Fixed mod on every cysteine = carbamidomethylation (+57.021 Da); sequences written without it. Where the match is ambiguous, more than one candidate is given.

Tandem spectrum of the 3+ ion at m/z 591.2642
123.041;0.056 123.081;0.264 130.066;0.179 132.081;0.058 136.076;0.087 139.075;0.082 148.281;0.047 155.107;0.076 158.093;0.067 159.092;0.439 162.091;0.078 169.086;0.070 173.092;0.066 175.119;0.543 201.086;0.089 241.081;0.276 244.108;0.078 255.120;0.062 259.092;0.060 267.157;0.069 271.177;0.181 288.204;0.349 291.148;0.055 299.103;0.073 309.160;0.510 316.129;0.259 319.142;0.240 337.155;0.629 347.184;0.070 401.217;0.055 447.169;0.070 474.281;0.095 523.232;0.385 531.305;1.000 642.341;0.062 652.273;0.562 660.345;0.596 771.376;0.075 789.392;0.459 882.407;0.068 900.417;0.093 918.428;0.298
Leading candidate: (ac)-FFWEMAEEEGWIR [high]
Mods: acetylation on the N-terminus | Formula: C84H110N18O23S | Calculated monoisotopic mass: 1770.7712 Da | Matched intensity: 85% | Source protein: Spectrin beta chain, non-erythrocytic 1 (Sptbn1, Q62261) | Neutral mass: 1770.771 Da | Residues whose order the peaks leave open: F1-F2, M5-A6
Marked peaks: y1 = 175.119; y2 = 288.204; y3 = 474.281; y4 = 531.305; y5 = 660.345; y6 = 789.392; y7 = 918.428; b2 = 337.155; b3 = 523.232; b4 = 652.273; y1-17 = 158.093; y2-17 = 271.177; y5-18 = 642.341; y6-18 = 771.376; y7-18 = 900.417; b2-18 = 319.142; a1 = 162.091; a2 = 309.160; int(AE-28) = 173.092; int(AE) = 201.086; int(EE-18) = 241.081; int(GW) = 244.108; int(EE) = 259.092; int(WE) = 316.129; int(WEM) = 447.169; W immonium = 159.092

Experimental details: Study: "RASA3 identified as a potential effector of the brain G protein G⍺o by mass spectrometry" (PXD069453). In terms of species, the sample is from Mus musculus. The sample: material: whole brain lysate immunoprecipitate; treatment: anti-Gαo IP, GDP; dose: 100 µM nucleotide; extract: gel plug in-gel tryptic digest. The protease here was trypsin. Measured on Q Exactive Plus.